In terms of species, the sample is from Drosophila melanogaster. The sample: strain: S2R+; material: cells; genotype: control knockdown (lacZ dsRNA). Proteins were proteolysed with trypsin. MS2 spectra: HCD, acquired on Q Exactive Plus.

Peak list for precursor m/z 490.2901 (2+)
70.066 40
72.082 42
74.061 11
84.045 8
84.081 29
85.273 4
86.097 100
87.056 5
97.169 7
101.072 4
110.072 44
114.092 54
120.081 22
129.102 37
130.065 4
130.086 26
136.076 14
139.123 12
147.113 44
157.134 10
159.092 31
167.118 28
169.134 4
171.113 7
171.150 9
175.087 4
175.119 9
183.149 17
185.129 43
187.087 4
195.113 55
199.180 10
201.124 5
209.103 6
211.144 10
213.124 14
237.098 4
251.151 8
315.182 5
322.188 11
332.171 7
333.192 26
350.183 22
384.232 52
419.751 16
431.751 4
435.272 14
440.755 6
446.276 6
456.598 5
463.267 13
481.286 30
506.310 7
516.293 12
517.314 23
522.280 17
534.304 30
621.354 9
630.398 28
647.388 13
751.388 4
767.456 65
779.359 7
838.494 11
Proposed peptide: [+42.0106]-VAHLAIWK, 80%
Annotation: 72.082 Imm-V; 84.081 Imm-K-NH3; 86.097 Imm-L/I; 110.072 Imm-H; 114.092 a1+; 129.102 y1-H2O+; 130.086 y1-NH3+; 147.113 y1+; 159.092 Imm-W; 185.129 a2+; 195.113 b2-H2O+; 209.103 internal AH; 213.124 b2+; 251.151 internal HL; 315.182 y2-H2O+; 322.188 a3+; 332.171 b3-H2O+; 333.192 y2+; 350.183 b3+; 384.232 y6++; 419.751 y7++; 435.272 a4+; 446.276 y3+; 463.267 b4+; 481.286 prec-H2O++; 506.310 a5+; 516.293 b5-H2O+; 517.314 y4+; 534.304 b5+; 630.398 y5+; 647.388 b6+; 767.456 y6+; 838.494 y7+